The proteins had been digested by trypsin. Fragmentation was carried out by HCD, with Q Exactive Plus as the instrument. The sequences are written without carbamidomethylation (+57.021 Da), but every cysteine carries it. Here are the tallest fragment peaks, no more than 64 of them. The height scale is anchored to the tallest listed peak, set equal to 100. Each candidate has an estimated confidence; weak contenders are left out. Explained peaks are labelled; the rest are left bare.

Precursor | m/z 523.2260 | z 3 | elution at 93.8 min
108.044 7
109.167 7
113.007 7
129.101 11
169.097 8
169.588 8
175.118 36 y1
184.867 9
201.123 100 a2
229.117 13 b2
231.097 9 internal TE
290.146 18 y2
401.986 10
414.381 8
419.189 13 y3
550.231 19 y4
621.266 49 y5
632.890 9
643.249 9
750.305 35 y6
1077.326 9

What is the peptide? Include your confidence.
DIMTEEVEAMEDR - confident, 99%

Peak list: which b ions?
b2.

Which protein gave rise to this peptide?
Motility protein A (motA, P28611, Bacillus subtilis), residues 127 to 139.

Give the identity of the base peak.
m/z 201.123, ion a2, the first 2 residues (DI), charge 1+, minus CO.